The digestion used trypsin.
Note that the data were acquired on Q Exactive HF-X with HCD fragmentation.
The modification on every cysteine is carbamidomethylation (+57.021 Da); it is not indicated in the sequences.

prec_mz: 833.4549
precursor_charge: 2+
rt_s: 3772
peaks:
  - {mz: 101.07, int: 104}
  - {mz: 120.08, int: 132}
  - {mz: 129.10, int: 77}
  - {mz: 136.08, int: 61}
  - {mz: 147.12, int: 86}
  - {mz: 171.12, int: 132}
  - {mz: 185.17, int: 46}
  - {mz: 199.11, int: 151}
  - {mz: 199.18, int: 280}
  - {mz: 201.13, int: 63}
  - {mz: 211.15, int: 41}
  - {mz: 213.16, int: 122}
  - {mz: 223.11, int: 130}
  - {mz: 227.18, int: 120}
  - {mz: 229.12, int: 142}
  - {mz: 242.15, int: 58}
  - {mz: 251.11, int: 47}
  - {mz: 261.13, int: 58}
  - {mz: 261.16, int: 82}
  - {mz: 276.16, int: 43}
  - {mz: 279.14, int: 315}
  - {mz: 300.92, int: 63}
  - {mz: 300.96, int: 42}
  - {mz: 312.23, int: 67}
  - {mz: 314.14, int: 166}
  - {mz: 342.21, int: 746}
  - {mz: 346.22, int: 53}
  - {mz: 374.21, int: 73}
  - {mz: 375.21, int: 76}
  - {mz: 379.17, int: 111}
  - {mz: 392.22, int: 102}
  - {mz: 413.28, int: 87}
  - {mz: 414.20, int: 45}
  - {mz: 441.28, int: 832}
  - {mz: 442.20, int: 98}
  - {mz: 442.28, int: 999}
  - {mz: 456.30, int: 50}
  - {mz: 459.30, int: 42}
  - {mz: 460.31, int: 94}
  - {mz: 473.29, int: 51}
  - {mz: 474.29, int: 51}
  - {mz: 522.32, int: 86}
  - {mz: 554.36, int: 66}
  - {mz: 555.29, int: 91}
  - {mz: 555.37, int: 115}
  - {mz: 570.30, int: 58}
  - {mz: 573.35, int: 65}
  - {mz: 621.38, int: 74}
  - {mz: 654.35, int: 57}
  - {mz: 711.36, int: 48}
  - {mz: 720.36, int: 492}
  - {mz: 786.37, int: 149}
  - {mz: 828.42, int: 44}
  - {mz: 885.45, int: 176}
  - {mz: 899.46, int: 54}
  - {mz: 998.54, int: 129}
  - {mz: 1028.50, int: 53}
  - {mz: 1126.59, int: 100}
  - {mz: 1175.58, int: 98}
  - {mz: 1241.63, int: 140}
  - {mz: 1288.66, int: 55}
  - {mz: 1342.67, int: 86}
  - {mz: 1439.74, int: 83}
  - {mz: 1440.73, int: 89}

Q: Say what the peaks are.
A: imm(F) 120.08 | y1-H2O 129.10 | y1 147.12 | a2 199.18 | b2 227.18 | internal GAL 242.15 | y2 276.16 | internal PTD 314.14 | internal PTDGA 442.20 | y10-NH3++ 555.29 | y4 570.30 | y13-H2O++ 711.36 | y13++ 720.36 | y6 786.37 | y7 885.45 | y8 998.54 | y10 1126.59 | y11 1241.63 | y12 1342.67 | y13 1439.74

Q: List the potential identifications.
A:
1. LLPTDGALVSEFFEK (confidence 99%)

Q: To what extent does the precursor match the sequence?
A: The computed m/z is 833.4403; the error is therefore +17.5 ppm.

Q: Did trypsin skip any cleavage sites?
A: The peptide contains none.

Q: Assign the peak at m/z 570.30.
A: The peak at m/z 570.30 is the ion y4, which here means the last 4 residues (FFEK), charge 1+.